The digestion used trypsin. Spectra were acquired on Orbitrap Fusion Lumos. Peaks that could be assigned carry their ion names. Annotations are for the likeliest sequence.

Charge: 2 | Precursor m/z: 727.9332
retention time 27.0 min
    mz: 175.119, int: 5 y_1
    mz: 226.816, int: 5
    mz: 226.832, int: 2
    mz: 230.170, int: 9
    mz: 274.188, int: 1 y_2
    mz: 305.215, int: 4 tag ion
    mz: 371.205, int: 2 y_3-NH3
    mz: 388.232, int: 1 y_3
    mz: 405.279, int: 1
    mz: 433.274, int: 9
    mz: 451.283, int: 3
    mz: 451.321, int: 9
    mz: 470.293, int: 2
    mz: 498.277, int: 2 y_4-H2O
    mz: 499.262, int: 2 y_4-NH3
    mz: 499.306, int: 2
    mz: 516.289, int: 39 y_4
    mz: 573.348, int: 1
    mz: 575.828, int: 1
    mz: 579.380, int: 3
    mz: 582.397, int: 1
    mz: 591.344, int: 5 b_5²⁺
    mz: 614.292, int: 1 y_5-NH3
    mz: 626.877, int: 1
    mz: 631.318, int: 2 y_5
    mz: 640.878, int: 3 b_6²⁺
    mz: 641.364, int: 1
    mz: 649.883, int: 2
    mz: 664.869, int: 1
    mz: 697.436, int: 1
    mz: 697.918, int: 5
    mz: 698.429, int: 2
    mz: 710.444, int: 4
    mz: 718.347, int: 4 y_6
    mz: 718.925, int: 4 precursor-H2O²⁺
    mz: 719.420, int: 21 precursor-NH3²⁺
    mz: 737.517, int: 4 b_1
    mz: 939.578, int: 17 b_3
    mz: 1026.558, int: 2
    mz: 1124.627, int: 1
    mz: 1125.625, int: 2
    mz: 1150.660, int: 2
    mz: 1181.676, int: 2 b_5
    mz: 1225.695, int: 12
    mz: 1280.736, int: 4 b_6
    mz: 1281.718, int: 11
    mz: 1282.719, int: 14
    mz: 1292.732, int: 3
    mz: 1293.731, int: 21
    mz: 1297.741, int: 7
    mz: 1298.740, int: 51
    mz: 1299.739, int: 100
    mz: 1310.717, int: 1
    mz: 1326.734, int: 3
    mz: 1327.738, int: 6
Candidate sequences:
#1 [+304.2071]-K[+304.2071]SDQNVR | confident
Calculated monoisotopic mass: 1453.8498 Da; Error: +1.4 ppm; Share of listed intensity explained: 29%